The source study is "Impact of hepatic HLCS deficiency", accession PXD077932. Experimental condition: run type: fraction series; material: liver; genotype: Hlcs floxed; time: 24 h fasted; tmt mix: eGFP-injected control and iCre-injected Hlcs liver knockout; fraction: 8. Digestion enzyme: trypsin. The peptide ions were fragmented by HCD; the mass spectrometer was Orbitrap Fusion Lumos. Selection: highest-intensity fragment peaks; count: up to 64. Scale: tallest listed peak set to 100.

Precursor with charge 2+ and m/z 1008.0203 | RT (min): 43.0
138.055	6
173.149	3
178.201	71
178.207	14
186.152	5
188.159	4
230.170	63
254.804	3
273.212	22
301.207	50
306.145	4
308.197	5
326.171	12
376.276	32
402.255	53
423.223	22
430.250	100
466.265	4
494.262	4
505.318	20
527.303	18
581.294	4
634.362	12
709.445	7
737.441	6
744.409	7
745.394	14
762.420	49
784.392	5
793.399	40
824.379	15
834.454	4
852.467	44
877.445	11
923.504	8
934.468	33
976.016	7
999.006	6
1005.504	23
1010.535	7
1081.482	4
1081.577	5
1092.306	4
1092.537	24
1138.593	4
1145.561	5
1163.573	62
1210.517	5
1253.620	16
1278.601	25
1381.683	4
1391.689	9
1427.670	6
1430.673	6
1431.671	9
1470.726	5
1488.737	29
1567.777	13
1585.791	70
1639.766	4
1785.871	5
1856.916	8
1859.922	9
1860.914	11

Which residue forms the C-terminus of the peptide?
Lysine, written K.

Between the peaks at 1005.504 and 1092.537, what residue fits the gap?
The difference is 87.033, which corresponds to serine (S), residue mass 87.032.

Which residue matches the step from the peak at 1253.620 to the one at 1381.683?
A residue mass of 128.059, that of glutamine (Q), matches the observed gap of 128.063.

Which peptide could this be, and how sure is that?
1. (tmt)-AEPPLN(deam)ASAGDQEEK(tmt), very strong

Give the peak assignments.
230.170,tag ion
273.212,a1+
301.207,b1+
308.197,int. PPL
326.171,int. PLN(deam)
376.276,y1+
402.255,a2+
423.223,int. PPLN(deam)
430.250,b2+
494.262,int. PPLN(deam)A
505.318,y2+
527.303,b3+
581.294,int. PPLN(deam)AS
634.362,y3+
709.445,a5+
737.441,b5+
744.409,y4-H2O+
745.394,y4-NH3+
762.420,y4+
784.392,y13-H2O++
793.399,y13++
834.454,b6-H2O+
852.467,b6+
877.445,y5+
923.504,b7+
934.468,y6+
999.006,p-H2O++
1005.504,y7+
1010.535,b8+
1081.577,b9+
1092.537,y8+
1138.593,b10+
1145.561,y9-H2O+
1163.573,y9+
1253.620,b11+
1278.601,y10+
1381.683,b12+
1391.689,y11+
1470.726,y12-H2O+
1488.737,y12+
1567.777,y13-H2O+
1585.791,y13+
1639.766,b14+

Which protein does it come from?
Hypoxia up-regulated protein 1 (Hyou1, Q9JKR6), residues 926 to 940.

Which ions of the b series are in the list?
b1, b2, b3, b5, b6, b7, b8, b9, b10, b11, b12 and b14.

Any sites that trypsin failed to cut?
None.

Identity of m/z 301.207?
m/z 301.207, ion b1+, the first residue (A), charge 1+.